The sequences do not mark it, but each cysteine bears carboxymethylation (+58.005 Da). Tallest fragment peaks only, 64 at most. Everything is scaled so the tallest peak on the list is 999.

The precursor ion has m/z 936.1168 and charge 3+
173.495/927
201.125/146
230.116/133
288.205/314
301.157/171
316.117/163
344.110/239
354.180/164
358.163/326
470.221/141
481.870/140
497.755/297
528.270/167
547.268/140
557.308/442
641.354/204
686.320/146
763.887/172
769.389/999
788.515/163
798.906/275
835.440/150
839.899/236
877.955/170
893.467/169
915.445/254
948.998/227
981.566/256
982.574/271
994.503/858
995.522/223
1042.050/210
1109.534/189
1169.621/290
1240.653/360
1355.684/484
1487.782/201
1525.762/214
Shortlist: {"DLEVLAEIASSPAGQTDDPGAPDGPDLR": 0.90}
Formula: C118H188N32O47
Monoisotopic mass: 2805.3305 Da
Error: -0.7 ppm
Observed mass: 2805.329 Da
Order taken from the database: D1-E3, V4-A6, E7-S11, P12-D17, P19-A21, P22-D23, G24-D26, L27-R28
Identified fragments:
201.125 a2
288.205 y2
354.180 PAGQ internal
358.163 b3
497.755 y10(2+)
557.308 y5
641.354 b6
769.389 y7
839.899 y17(2+)
994.503 y10
1109.534 y11

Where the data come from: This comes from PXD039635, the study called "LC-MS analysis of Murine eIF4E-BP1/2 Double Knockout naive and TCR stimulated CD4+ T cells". The sample derives from Mus musculus. Recorded for this sample: material: CD4+ T cells. enzyme=trypsin. Note that the instrument was Orbitrap Fusion.